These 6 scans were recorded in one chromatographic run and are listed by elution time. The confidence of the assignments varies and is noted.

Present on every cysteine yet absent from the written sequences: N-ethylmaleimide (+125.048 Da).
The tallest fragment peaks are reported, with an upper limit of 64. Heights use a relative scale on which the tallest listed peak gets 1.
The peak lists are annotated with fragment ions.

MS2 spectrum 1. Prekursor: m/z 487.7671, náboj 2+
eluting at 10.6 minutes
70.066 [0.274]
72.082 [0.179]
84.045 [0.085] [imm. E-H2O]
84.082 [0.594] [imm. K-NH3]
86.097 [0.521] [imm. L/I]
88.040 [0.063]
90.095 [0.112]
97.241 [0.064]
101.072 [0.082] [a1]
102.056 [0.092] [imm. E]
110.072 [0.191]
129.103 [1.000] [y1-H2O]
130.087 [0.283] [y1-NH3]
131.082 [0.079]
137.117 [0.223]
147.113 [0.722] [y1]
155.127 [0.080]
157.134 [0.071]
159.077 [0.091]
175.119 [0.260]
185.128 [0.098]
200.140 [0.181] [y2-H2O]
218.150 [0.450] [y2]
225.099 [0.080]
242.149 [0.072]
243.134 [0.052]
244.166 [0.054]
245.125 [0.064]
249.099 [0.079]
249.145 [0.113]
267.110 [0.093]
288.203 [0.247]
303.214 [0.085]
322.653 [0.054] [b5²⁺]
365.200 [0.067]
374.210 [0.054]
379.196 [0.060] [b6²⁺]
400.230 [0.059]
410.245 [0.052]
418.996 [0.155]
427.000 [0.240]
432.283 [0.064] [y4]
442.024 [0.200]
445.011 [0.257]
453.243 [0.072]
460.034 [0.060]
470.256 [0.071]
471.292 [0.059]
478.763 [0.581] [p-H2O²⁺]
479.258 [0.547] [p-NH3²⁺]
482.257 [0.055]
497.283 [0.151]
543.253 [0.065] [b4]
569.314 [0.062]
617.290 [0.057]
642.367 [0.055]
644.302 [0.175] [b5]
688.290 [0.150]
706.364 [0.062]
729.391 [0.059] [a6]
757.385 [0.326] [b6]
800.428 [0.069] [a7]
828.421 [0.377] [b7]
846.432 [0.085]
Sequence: QREETLAK
Est. probability: 0.50
Lower-ranked matches: none of these (0.50)

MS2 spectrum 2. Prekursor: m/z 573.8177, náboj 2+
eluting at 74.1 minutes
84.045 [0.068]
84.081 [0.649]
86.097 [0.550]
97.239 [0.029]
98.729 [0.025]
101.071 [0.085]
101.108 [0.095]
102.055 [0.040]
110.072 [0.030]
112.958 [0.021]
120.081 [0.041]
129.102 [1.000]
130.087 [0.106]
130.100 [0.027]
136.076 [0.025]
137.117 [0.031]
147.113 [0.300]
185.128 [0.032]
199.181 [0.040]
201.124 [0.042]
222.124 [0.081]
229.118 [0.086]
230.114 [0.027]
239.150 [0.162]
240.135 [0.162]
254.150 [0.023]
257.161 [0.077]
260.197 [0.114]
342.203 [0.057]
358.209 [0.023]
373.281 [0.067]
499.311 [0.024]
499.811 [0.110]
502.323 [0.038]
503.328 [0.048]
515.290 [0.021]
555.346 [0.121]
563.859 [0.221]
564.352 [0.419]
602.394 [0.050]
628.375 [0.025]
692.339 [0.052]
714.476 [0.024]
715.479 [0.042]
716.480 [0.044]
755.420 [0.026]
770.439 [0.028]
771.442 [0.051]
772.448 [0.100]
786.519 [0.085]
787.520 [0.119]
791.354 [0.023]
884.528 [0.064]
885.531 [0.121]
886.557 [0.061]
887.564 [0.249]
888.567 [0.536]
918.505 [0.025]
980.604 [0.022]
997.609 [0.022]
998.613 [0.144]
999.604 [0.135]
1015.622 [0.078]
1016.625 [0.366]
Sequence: none found

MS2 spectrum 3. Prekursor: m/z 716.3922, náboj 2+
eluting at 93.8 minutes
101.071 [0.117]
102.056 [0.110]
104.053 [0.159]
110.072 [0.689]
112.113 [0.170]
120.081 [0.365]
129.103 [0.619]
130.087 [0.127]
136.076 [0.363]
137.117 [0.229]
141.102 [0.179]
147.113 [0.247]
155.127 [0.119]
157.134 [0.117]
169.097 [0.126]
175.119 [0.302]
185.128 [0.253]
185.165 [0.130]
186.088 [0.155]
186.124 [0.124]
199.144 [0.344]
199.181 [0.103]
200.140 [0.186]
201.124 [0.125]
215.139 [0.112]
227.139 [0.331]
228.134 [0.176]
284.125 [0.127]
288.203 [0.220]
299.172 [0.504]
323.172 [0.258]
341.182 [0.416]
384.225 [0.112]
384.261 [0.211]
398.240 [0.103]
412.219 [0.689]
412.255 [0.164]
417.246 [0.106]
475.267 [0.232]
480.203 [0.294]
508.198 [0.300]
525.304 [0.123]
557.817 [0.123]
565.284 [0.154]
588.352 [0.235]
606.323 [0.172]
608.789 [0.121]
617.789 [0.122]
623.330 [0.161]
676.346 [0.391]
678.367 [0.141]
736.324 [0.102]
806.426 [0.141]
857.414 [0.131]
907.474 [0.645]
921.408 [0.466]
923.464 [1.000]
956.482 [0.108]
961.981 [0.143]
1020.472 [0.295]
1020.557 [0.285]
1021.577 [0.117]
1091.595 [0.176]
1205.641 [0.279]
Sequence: none found

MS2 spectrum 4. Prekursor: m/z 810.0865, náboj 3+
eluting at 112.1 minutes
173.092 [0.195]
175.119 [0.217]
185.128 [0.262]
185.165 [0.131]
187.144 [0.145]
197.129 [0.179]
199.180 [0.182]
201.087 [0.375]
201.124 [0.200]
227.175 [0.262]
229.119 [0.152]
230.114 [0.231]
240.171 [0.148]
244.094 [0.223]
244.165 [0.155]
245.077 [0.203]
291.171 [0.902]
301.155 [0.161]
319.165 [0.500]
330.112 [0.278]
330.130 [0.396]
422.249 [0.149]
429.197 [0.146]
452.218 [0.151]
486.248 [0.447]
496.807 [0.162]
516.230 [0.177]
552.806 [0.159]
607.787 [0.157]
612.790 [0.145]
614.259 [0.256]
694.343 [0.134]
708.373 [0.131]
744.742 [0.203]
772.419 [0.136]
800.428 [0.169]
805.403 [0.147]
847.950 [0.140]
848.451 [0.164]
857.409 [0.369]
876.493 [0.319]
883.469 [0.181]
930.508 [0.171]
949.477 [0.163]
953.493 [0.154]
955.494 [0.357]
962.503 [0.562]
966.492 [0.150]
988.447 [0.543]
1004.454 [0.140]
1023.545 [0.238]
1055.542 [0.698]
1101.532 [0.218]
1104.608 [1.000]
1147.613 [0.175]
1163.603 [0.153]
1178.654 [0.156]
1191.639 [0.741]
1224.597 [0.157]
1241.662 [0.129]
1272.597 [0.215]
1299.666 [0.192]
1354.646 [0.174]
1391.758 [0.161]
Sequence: unknown

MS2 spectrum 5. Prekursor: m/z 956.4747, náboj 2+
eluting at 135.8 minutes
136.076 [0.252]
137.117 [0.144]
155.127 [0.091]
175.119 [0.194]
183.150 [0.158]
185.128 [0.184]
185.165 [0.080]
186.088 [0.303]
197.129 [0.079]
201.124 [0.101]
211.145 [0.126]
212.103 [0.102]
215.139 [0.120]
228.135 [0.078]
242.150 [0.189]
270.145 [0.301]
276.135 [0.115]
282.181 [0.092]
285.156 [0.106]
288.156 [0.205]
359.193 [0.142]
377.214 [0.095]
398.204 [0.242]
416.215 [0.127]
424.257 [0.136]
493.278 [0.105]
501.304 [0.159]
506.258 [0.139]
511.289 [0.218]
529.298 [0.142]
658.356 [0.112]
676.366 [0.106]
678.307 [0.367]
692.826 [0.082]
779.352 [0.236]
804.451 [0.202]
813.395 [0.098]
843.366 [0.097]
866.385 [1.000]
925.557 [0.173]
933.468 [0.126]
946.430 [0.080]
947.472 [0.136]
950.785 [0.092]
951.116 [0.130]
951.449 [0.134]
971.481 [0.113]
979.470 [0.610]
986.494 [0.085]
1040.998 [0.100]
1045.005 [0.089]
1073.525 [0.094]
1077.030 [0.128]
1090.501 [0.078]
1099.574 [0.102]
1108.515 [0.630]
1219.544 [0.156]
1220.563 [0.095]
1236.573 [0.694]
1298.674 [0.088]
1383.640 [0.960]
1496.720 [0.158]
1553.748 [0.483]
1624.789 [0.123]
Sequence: no peptide assigned

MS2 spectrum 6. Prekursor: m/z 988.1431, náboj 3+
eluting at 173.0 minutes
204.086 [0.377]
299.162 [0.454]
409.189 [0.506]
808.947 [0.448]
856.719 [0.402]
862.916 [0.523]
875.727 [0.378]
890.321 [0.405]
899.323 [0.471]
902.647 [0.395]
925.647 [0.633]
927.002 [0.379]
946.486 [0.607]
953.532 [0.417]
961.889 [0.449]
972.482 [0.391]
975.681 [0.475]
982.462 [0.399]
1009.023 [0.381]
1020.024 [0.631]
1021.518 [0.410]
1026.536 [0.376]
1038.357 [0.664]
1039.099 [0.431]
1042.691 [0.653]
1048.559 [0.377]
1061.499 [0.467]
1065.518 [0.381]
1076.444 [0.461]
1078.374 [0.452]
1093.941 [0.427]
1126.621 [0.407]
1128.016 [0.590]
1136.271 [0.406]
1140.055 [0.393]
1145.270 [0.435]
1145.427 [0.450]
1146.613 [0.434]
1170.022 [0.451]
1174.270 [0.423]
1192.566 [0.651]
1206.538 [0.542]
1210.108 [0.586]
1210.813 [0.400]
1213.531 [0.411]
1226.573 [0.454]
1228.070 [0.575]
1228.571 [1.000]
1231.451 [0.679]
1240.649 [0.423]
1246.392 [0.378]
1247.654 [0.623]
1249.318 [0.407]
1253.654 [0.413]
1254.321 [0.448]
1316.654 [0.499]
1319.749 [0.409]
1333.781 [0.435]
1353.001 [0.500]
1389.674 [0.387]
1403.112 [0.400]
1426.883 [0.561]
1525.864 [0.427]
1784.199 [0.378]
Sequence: no confident match

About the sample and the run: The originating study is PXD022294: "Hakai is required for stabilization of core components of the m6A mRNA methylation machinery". Sample source (organism): Drosophila melanogaster. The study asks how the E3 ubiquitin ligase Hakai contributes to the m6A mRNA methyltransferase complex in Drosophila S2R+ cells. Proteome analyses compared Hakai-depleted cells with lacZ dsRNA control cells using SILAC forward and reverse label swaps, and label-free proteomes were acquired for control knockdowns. Recorded for this sample: strain: S2R+; material: cells; silac mix: Hakai knockdown (heavy) vs lacZ control knockdown (light), forward. Protease: trypsin. Acquired on Q Exactive Plus with HCD.